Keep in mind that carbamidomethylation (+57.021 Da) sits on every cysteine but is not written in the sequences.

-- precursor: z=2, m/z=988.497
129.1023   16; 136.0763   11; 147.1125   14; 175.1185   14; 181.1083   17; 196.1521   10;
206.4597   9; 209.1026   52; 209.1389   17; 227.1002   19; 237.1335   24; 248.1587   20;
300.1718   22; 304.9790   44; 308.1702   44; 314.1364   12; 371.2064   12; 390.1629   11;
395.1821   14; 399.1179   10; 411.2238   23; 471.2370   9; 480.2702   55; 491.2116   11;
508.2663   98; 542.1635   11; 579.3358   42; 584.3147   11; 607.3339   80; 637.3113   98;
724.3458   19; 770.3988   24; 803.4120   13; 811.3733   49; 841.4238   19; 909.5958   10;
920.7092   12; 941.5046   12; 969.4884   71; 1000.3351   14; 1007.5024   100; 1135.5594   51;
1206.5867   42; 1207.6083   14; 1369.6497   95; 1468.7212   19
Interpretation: LWAHVYAGAPVSSPEYTK, 0.99
Monoisotopic mass: 1974.9840 Da | Share of listed intensity explained: 87% | Bonds covered: 13 of 17 | Protein: Ubiquitin-conjugating enzyme E2 K (Ube2k, P61087) | Observed mass: 1974.979 Da | Stretches of unproven order: L1-W2, G8-A9, P10-V11, P14-E15
Peak identities:
  129.10 y1-H2O
  136.08 Y immonium
  147.11 y1
  181.11 int. AH-CO
  209.10 int. AH
  209.14 int. HV-CO
  227.10 int. PE
  237.13 int. HV
  248.16 y2
  300.17 b2
  308.17 int. AHV
  371.21 b3
  390.16 int. PEY
  395.18 int. WAH
  411.22 y3
  471.24 int. AHVY
  480.27 a4
  491.21 int. PEYT
  508.27 b4
  579.34 a5
  607.33 b5
  637.31 y5
  724.35 y6
  770.40 b6
  803.41 y15 2+
  811.37 y7
  841.42 b7
  969.49 b9
  1007.50 y9
  1135.56 y11
  1206.59 y12
  1369.65 y13
  1468.72 y14

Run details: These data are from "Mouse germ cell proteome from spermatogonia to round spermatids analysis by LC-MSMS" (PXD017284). Sample origin: Mus musculus. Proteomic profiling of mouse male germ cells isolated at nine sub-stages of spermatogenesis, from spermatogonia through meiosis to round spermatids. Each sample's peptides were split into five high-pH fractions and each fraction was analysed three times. Experimental condition: material: male germ cells; fraction: fraction 4. Enzyme: trypsin. Measured on Q Exactive HF (HCD).